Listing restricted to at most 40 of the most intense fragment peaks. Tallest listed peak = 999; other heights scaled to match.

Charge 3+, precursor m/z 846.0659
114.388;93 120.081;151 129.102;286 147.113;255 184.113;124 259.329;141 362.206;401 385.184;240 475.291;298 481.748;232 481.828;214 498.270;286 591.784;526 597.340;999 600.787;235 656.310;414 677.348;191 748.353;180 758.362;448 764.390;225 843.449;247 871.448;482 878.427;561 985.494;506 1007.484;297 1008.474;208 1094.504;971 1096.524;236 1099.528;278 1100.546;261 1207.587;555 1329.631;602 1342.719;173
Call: [+27.9949]-RAELVC[+58.0055]LNNTEISENSSDLSQK
Conf.: 0.80
Fragment ions:
597.340 → b5
1094.504 → y10
1329.631 → b11
878.427 → y8
1207.587 → y11
591.784 → b10-H2O²⁺
985.494 → b8
871.448 → b7
758.362 → b6
656.310 → b11-H2O²⁺
362.206 → y3
475.291 → y4
1007.484 → y9
498.270 → b4
129.102 → y1-H2O
1099.528 → b9
147.113 → y1
843.449 → a7
385.184 → b3
600.787 → b10²⁺
764.390 → y7
677.348 → y6

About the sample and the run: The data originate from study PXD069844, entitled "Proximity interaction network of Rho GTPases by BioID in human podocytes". Sample source (organism): Homo sapiens. Experimental condition: material: immortalized podocytes, streptavidin pulldown; treatment: BioID bait Cdc42; genotype: wild type. The sample was digested using trypsin. MS/MS acquired on Orbitrap Fusion.